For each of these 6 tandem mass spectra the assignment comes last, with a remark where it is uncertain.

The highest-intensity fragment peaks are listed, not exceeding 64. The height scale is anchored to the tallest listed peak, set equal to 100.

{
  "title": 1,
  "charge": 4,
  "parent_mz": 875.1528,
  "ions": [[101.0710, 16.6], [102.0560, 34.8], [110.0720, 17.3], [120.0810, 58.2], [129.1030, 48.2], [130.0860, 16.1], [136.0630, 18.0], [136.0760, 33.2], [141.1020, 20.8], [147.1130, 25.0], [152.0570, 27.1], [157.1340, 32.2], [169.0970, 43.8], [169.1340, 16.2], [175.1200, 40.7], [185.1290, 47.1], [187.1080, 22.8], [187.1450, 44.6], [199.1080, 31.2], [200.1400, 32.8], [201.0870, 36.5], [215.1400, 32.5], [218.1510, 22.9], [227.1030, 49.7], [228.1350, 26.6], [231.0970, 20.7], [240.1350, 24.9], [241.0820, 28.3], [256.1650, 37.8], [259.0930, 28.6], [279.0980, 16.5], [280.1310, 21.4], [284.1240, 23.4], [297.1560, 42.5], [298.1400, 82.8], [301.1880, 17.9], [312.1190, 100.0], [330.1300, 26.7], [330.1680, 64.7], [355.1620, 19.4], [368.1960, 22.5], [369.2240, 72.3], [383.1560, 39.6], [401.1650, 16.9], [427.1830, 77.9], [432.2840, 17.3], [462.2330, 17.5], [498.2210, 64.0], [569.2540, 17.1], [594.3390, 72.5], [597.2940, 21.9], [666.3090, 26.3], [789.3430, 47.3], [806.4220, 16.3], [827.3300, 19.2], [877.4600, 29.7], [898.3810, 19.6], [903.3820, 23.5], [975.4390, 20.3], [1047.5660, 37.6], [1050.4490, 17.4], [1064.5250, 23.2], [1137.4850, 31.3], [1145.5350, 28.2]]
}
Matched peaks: 147.1130 [y1 +K]; 218.1510 [y2 +A]; 432.2840 [y4 +TL]; 259.0930 [b2 +EE]; 330.1300 [b3 +A]; 401.1650 [b4 +A]; 498.2210 [b5 +P]; 569.2540 [b6 +A]; 898.3810 [b9 +EEA]; 129.1030 [y1-H2O]; 130.0860 [y1-NH3]; 200.1400 [y2-H2O]; 330.1680 [y6-NH3++]; 241.0820 [b2-H2O]; 312.1190 [b3-H2O]; 383.1560 [b4-H2O]; 102.0560 [a1]; 231.0970 [a2]; 240.1350 [int. AAP]; 280.1310 [int. PAE-H2O]; 298.1400 [int. PAE]; 427.1830 [int. PAEE]
Candidate: EEAAPAEEAVS[Phospho]VAPEAETTSEAETTLKEDTLAK
Posterior probability: 45%
Not ruled out: EEAAPAEEAVSVAPEAET[Phospho]TSEAETTLKEDTLAK, probability 15%; EEAAPAEEAVSVAPEAETTS[Phospho]EAETTLKEDTLAK, probability 10%; EEAAPAEEAVSVAPEAETT[Phospho]SEAETTLKEDTLAK, probability 5%

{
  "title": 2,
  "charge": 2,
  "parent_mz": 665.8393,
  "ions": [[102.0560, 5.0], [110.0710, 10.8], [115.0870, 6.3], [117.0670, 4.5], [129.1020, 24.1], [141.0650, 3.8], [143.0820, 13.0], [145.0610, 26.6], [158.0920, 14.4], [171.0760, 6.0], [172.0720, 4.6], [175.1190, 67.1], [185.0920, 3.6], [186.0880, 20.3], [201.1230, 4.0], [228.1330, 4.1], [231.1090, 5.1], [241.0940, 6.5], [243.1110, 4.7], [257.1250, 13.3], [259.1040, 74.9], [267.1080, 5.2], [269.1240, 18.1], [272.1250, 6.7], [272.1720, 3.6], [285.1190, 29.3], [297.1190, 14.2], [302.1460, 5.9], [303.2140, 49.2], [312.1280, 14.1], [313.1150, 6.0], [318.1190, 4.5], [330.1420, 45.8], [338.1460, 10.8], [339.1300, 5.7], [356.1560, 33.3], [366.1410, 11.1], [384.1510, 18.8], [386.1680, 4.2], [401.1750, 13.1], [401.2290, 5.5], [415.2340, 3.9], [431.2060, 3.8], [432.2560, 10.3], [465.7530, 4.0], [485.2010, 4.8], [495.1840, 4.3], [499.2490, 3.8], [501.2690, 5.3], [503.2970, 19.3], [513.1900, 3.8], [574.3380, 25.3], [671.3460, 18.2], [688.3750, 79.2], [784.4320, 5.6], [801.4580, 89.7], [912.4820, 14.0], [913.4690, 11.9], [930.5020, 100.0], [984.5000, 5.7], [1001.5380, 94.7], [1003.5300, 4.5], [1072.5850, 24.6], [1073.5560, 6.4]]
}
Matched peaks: 175.1190 [y1 +R]; 303.2140 [y2 +K]; 432.2560 [y3 +E]; 503.2970 [y4 +A]; 574.3380 [y5 +A]; 688.3750 [y6 +N]; 801.4580 [y7 +L]; 401.2290 [y7++]; 930.5020 [y8 +E]; 465.7530 [y8++]; 1001.5380 [y9 +A]; 501.2690 [y9++]; 1072.5850 [y10 +A]; 145.0610 [b2 +SG]; 259.1040 [b3 +N]; 330.1420 [b4 +A]; 401.1750 [b5 +A]; 158.0920 [y1-NH3]; 415.2340 [y3-NH3]; 671.3460 [y6-NH3]; 784.4320 [y7-NH3]; 912.4820 [y8-H2O]; 913.4690 [y8-NH3]; 984.5000 [y9-NH3]; 241.0940 [b3-H2O]; 312.1280 [b4-H2O]; 313.1150 [b4-NH3]; 384.1510 [b5-NH3]; 513.1900 [b6-NH3]; 117.0670 [a2]; 231.1090 [a3]; 302.1460 [a4]; 115.0870 [int. AA-CO]; 143.0820 [int. AA]; 172.0720 [int. GN]; 186.0880 [int. NA]; 228.1330 [int. LN]; 243.1110 [int. GNA]; 257.1250 [int. NAA]; 272.1250 [int. AAE]; 386.1680 [int. NAAE]; 102.0560 [E immonium]
Candidate: SGNAAELNAAEKR
Posterior probability: 99%
Modified residues: none
Source protein: Probable endonuclease LCL3 (NCU02134, Q7SE42)
Organism: Neurospora crassa
Order not shown by the fragments: S1-G2

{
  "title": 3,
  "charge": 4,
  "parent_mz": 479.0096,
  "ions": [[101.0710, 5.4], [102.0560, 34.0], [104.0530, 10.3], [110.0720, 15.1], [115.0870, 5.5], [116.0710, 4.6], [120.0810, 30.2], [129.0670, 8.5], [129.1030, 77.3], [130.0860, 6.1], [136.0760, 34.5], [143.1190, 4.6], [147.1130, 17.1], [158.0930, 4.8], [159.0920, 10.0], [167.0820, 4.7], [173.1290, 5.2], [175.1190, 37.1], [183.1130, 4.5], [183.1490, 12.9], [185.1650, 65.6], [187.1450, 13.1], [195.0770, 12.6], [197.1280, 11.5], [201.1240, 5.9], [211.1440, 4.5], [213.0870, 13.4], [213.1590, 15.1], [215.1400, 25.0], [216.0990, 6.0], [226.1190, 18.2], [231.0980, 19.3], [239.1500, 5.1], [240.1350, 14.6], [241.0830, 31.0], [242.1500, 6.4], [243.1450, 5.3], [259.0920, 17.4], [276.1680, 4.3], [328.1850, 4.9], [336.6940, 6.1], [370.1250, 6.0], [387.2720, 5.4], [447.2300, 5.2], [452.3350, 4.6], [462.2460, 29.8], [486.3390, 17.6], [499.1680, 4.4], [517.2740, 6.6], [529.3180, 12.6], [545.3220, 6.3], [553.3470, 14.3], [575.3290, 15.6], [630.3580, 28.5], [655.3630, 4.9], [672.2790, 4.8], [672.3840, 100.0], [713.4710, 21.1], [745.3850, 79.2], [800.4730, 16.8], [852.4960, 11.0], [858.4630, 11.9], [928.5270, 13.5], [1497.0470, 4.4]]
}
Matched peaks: 175.1190 [y1 +R]; 276.1680 [y2 +T]; 462.2460 [y3 +W]; 575.3290 [y4 +I]; 672.3840 [y5 +P]; 336.6940 [y5++]; 800.4730 [y6 +K]; 928.5270 [y7 +Q]; 158.0930 [y1-NH3]; 655.3630 [y5-NH3]; 328.1850 [y5-NH3++]; 215.1400 [a2]; 101.0710 [Q immonium]; 102.0560 [E immonium]; 159.0920 [W immonium]
Candidate: IEEEELNKQKPIWTR
Posterior probability: 99%
Modified residues: none
Source protein: Heat shock protein 80 (hsp80, Q1K7L5)
Organism: Neurospora crassa
Order not shown by the fragments: I1-K8

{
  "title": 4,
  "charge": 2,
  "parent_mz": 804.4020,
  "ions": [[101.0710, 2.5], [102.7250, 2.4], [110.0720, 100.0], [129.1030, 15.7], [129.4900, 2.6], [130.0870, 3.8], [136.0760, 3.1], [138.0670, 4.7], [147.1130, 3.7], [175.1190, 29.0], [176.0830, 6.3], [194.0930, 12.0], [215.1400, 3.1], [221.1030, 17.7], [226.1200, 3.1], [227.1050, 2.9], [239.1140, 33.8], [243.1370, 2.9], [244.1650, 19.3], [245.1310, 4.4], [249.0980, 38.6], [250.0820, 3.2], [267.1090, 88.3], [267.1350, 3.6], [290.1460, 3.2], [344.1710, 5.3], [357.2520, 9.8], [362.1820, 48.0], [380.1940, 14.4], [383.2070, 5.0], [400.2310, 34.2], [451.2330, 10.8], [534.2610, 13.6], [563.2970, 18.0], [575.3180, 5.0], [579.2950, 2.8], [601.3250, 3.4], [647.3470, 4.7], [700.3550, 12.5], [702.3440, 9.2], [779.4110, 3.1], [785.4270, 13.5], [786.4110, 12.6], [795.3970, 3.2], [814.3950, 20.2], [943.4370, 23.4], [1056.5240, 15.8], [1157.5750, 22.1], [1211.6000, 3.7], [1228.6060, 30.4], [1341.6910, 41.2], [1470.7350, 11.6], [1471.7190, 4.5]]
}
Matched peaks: 175.1190 [y1 +R]; 400.2310 [y3 +PQ]; 563.2970 [y4 +Y]; 700.3550 [y5 +H]; 814.3950 [y6 +N]; 943.4370 [y7 +E]; 1056.5240 [y8 +I]; 1157.5750 [y9 +T]; 579.2950 [y9++]; 1228.6060 [y10 +A]; 1341.6910 [y11 +L]; 1470.7350 [y12 +E]; 267.1090 [b2 +HE]; 380.1940 [b3 +L]; 451.2330 [b4 +A]; 383.2070 [y3-NH3]; 249.0980 [b2-H2O]; 362.1820 [b3-H2O]; 534.2610 [b5-H2O]; 647.3470 [b6-H2O]; 239.1140 [a2]; 795.3970 [p-H2O++]; 215.1400 [int. TI]; 226.1200 [int. PQ]; 101.0710 [Q immonium]; 110.0720 [H immonium]; 136.0760 [Y immonium]
Candidate: HELATIENHYPQR
Posterior probability: 99%
Modified residues: none
Source protein: NADH-cytochrome b5 reductase 2 (mcr-1, Q7SFY2)
Organism: Neurospora crassa
Order not shown by the fragments: P11-Q12

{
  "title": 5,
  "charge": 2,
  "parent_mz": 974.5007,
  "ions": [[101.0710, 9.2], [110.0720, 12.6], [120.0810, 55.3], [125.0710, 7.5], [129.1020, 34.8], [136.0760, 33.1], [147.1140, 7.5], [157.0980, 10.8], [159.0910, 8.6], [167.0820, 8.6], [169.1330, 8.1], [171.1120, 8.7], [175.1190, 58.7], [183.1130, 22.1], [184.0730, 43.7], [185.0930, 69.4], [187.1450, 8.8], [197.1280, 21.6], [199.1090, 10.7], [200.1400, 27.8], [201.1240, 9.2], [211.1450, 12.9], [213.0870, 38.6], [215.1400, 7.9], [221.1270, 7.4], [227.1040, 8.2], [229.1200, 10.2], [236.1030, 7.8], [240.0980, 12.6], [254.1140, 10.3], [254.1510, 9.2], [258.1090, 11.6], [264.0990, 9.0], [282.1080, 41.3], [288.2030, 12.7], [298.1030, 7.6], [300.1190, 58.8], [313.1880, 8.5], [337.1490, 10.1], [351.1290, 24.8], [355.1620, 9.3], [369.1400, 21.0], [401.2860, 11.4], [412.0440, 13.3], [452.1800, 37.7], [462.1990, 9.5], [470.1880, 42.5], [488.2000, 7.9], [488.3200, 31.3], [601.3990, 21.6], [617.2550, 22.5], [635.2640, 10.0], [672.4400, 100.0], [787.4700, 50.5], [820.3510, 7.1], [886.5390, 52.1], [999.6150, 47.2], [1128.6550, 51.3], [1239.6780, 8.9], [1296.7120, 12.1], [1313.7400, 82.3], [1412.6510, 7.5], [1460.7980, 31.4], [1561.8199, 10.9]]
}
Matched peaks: 175.1190 [y1 +R]; 288.2030 [y2 +I]; 401.2860 [y3 +I]; 488.3200 [y4 +S]; 601.3990 [y5 +L]; 672.4400 [y6 +A]; 787.4700 [y7 +D]; 886.5390 [y8 +V]; 999.6150 [y9 +I]; 1128.6550 [y10 +E]; 1313.7400 [y12 +GQ]; 1460.7980 [y13 +F]; 213.0870 [b2 +DP]; 300.1190 [b3 +S]; 488.2000 [b5 +ST]; 635.2640 [b6 +F]; 820.3510 [b8 +GQ]; 1239.6780 [y11-NH3]; 1296.7120 [y12-NH3]; 282.1080 [b3-H2O]; 369.1400 [b4-H2O]; 470.1880 [b5-H2O]; 617.2550 [b6-H2O]; 185.0930 [a2]; 183.1130 [int. LS-H2O]; 201.1240 [int. LS]; 240.0980 [int. QE-H2O]; 258.1090 [int. QE]; 462.1990 [int. FGQE]; 101.0710 [Q immonium]; 120.0810 [F immonium]
Candidate: DPSSTFGQEIVDALSIIR
Posterior probability: 99%
Modified residues: none
Source protein: TATA-binding protein-associated factor mot1 (crf8-1, U9W3M5)
Organism: Neurospora crassa
Order not shown by the fragments: D1-P2, S4-T5, G7-Q8

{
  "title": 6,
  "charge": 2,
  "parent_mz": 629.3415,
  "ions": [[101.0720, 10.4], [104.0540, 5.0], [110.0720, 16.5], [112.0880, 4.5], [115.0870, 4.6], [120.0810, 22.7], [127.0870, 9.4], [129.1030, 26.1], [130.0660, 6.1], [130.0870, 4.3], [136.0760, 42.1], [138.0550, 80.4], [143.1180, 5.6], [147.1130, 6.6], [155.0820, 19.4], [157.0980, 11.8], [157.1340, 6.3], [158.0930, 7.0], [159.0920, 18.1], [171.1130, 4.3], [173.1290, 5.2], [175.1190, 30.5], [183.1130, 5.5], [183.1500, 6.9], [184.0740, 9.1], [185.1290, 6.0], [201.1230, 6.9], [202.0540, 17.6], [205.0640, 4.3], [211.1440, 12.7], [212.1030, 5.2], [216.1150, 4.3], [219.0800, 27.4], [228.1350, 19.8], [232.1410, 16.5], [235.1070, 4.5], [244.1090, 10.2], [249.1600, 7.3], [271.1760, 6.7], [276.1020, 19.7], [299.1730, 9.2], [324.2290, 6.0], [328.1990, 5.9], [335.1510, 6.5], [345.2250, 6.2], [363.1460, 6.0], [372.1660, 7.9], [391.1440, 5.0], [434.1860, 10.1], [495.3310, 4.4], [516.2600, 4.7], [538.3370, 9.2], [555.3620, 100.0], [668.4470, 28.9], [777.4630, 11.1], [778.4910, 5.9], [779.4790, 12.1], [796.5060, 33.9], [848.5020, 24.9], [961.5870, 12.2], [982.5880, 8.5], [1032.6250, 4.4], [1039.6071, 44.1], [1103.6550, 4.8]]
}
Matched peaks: 175.1190 [y1 +R]; 232.1410 [y2 +G]; 345.2250 [y3 +L]; 555.3620 [y5 +PL]; 668.4470 [y6 +I]; 796.5060 [y7 +Q]; 982.5880 [y8 +W]; 1039.6071 [y9 +G]; 219.0800 [b2 +AM[Oxidation]]; 276.1020 [b3 +G]; 158.0930 [y1-NH3]; 328.1990 [y3-NH3]; 538.3370 [y5-NH3]; 779.4790 [y7-NH3]; 155.0820 [b2-CH4SO]; 212.1030 [b3-CH4SO]; 143.1180 [int. LG-CO]; 171.1130 [int. LG]; 183.1500 [int. IP-CO]; 205.0640 [int. M[Oxidation]G]; 211.1440 [int. IP]; 216.1150 [int. GW-CO]; 244.1090 [int. GW]; 324.2290 [int. IPL]; 372.1660 [int. GWQ]; 391.1440 [int. M[Oxidation]GW]; 101.0720 [Q immonium]; 104.0540 [M immonium]; 112.0880 [R-NH3 immonium]; 159.0920 [W immonium]
Candidate: AM[Oxidation]GWQIPLLGR
Posterior probability: 99%
Modified residues: oxidation on M2
Source protein: Fatty acid synthase subunit beta (cel-2, V5IMJ4)
Organism: Neurospora crassa
Order not shown by the fragments: A1-M2, P7-L8

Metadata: The sample derives from Neurospora crassa. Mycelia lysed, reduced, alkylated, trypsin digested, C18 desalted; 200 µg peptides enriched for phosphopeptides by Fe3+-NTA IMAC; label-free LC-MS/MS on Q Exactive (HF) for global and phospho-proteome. The sample was digested using trypsin.